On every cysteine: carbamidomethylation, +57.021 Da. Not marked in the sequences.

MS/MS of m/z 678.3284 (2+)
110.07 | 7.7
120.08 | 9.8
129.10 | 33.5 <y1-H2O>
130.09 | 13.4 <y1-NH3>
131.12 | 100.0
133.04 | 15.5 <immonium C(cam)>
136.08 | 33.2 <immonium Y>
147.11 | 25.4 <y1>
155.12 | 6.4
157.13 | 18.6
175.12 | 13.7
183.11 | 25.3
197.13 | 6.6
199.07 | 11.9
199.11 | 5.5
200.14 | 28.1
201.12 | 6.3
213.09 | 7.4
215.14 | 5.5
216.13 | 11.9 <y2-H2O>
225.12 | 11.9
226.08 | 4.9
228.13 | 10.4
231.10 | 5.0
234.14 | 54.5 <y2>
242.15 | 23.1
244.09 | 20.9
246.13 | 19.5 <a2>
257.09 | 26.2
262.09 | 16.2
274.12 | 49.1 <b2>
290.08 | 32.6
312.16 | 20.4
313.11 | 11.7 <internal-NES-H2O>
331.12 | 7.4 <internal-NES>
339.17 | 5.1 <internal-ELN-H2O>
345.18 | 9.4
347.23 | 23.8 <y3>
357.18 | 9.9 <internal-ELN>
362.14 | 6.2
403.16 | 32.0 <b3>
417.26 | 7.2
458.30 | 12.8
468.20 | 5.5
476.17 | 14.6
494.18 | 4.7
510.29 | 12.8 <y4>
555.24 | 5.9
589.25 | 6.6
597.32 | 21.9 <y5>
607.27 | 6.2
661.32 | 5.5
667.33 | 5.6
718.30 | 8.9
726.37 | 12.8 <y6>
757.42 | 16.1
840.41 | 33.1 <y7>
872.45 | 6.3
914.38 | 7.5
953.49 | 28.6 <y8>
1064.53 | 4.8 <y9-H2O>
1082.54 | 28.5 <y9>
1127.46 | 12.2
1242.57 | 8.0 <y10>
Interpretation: LCELNESYISK
Est. probability: 99%
Alternatives: none in contention
Modified residues: only the fixed ones
Elemental formula: C58H94N14O21S
Share of listed intensity explained: 47%
Backbone bonds with an ion: 10 of 10
Residues whose order the peaks leave open: none

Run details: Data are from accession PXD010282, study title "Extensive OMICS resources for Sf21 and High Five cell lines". The study's record names Spodoptera frugiperda and Trichoplusia ni. Sample conditions: strain: Sf21; material: cells; extract: tryptic peptides, high pH reversed-phase prefractionated; method: MaxQuant Andromeda peak list, HCD FTMS. Proteins were digested with trypsin. Fragment peaks have been charge-reduced to 1+ wherever their charge could be determined.